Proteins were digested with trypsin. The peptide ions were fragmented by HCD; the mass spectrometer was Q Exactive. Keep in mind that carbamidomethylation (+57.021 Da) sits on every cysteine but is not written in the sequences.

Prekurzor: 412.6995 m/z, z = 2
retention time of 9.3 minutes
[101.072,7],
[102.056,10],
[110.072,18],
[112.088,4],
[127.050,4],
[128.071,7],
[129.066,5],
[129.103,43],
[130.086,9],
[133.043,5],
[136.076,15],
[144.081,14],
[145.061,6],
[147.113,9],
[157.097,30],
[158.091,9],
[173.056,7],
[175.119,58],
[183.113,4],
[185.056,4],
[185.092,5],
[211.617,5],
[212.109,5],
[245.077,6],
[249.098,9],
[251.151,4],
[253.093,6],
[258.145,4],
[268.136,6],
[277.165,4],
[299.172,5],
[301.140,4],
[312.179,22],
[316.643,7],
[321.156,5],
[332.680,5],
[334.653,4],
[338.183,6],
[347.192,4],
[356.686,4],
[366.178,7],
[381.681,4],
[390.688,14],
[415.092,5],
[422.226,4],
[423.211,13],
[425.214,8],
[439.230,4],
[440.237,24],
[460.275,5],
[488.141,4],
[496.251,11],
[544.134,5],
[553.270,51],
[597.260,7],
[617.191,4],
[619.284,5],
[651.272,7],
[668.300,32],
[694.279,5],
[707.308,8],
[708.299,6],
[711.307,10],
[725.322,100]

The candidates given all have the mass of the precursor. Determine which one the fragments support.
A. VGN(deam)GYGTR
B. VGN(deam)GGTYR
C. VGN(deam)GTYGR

Pick B, VGN(deam)GGTYR.

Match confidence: 0.99
Fragment matches:
y1 175.119
y2 338.183
y3 439.230
y4 496.251
y5 553.270
y6 668.300
y6^2 334.653
y7 725.322
b2 157.097
y1-NH3 158.091
y2-NH3 321.156
y5-H2O^2 268.136
y6-NH3 651.272
y7-H2O 707.308
y7-NH3 708.299
a2 129.103
int(GN(deam)-CO) 145.061
int(GN(deam)) 173.056
Imm-R-NH3 112.088
Imm-Y 136.076